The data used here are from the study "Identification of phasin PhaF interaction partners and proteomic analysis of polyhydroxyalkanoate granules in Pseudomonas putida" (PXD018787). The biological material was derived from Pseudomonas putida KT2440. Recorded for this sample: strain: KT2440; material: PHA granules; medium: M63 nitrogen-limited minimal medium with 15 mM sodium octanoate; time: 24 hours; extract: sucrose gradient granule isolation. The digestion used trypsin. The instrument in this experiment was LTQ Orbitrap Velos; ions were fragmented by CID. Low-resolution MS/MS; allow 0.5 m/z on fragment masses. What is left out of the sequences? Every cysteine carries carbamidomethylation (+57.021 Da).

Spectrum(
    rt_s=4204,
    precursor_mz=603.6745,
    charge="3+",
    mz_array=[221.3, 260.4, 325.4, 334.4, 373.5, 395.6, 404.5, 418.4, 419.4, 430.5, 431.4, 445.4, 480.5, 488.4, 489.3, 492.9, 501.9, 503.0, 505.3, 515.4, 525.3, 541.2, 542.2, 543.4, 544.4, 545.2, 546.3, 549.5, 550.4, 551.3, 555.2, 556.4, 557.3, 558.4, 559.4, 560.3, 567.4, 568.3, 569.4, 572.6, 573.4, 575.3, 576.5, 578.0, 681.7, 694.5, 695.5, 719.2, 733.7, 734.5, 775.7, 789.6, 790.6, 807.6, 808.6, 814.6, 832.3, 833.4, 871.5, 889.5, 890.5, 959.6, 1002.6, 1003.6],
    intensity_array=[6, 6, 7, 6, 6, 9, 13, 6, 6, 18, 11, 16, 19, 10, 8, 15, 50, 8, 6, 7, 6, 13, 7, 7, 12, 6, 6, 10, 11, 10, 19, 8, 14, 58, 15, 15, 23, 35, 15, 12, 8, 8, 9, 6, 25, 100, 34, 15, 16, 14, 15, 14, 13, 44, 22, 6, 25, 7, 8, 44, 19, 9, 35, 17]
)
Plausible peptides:
* NPIYSTGVGLLTYGLLK - 99%
Elemental formula: C85H137N19O24 | Calculated monoisotopic mass: 1808.0084 Da | Matched intensity: 65% | Backbone bonds with an ion: 10 of 16 | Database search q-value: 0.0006 | Protein's organism: Pseudomonas putida | Residues the ladder does not order: N1-I3, G7-G9, T12-Y13, L16-K17
Assignments:
  260.4 y2
  325.4 b3
  373.5 y3
  404.5 y7^2+
  430.5 y4
  445.4 b9^2+
  488.4 b4
  492.9 b10-18^2+
  501.9 b10^2+
  549.5 b11-18^2+
  557.3 b5-18
  558.4 b11^2+
  567.4 y11^2+
  575.3 b5
  576.5 y5-17
  681.7 b13-18^2+
  694.5 y6
  695.5 y6 isotope
  719.2 b14^2+
  775.7 b15^2+
  789.6 y7-18
  807.6 y7
  808.6 y7 isotope
  832.3 b16^2+ or b8
  871.5 b9-18
  889.5 b9
  890.5 b9 isotope
  1002.6 b10
  1003.6 b10 isotope